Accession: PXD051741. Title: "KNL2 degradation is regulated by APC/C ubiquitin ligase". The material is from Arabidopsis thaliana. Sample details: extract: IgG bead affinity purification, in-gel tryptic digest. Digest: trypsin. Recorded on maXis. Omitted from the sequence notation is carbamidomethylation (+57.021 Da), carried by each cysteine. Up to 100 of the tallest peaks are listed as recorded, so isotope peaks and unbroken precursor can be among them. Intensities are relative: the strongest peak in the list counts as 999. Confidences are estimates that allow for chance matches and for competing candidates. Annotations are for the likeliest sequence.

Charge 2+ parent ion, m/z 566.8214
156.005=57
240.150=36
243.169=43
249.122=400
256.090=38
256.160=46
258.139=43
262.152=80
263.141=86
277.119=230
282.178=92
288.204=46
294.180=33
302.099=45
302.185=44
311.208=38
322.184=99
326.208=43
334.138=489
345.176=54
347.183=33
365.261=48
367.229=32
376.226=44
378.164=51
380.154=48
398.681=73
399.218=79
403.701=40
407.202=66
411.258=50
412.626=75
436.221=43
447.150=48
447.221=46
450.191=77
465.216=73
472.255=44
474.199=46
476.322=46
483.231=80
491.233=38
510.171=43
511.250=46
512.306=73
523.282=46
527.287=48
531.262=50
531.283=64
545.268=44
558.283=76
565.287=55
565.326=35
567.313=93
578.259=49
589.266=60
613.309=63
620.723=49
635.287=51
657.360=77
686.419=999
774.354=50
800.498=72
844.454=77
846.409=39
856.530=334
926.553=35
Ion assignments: nothing assigned
Ranked matches: unidentified
Precursor neutral mass: 1131.628 Da